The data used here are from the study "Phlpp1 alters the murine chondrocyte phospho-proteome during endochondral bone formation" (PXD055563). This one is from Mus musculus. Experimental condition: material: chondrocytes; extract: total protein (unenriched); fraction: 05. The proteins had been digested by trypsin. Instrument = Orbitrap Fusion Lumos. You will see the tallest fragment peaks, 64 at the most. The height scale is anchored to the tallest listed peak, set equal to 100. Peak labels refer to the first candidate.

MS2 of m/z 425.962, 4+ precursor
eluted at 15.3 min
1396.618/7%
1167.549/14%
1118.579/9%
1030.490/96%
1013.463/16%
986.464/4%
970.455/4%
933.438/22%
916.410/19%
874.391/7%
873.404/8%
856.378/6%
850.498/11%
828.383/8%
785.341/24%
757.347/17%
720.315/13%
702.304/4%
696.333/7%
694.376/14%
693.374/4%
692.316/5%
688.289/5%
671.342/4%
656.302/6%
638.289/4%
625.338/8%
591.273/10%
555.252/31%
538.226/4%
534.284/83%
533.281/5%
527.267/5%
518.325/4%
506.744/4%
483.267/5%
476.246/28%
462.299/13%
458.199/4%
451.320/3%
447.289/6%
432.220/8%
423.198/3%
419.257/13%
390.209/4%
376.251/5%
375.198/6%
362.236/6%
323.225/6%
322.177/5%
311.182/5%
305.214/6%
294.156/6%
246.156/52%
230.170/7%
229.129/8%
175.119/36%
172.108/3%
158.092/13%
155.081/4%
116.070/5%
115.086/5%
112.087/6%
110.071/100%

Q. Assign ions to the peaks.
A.
110.071 immonium H
1030.490 y(9)
534.284 b(3)
246.156 y(2)
175.119 y(1)
555.252 internal-PGRED
476.246 y(4)
933.438 y(8)
916.410 y(8)-NH3
1013.463 y(9)-NH3
1167.549 y(10)
720.315 y(6)
419.257 b(2)
158.092 y(1)-NH3
591.273 y(5)
229.129 y(2)-NH3
375.198 y(3)
305.214 cleaved tag
656.302 internal-PGREDT
362.236 b(1)
112.087 immonium R-NH3
311.182 internal-PGR
702.304 y(6)-H2O
155.081 internal-PG
458.199 internal-GRED
506.744 y(9)-H2O++
671.342 b(4)

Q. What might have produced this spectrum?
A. (+304.21)-GGDHPGREDTEAR
Estimated confidence: 99%
Lower-ranked matches: none close